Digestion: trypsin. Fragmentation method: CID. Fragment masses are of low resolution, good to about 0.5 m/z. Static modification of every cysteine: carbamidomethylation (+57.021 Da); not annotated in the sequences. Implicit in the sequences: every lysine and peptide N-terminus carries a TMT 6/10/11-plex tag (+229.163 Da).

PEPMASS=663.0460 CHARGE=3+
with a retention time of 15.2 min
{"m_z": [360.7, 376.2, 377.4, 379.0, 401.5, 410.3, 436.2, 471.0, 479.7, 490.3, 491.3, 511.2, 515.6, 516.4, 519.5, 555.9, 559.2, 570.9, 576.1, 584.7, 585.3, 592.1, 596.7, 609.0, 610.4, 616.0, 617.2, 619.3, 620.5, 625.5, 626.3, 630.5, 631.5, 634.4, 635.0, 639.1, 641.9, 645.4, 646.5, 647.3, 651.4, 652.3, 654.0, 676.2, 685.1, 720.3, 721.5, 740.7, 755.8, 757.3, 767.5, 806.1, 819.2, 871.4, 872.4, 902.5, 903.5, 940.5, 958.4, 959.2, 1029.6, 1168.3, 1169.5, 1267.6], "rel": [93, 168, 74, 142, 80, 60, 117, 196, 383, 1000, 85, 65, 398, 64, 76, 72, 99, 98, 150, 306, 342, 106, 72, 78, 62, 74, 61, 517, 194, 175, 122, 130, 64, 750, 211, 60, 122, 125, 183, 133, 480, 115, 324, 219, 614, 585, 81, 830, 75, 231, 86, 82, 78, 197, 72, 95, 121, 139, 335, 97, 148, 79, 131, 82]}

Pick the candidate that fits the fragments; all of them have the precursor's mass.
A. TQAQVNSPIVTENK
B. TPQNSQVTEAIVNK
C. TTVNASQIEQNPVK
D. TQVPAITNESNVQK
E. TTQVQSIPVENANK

Which one? A, TQAQVNSPIVTENK.

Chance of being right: 99%
Peak annotations: 490.3 (y2); 634.4 (b10++); 685.1 (b11++); 720.3 (y4); 619.3 (y3); 515.6 (y7++); 479.7 (b7++); 585.3 (b9++); 958.4 (b7); 757.3 (b5); 871.4 (b6); 620.5 (y3 M+1); 625.5 (b10-H2O++); 376.2 (y1); 1029.6 (y7); 940.5 (b7-H2O); 559.2 (y8++); 959.2 (b7 M+1); 360.7 (y4++); 491.3 (y2 M+1); 1267.6 (b10); 721.5 (y4 M+1); 755.8 (y12-H2O++); 616.0 (y9++); 872.4 (b6 M+1); 410.3 (y5++)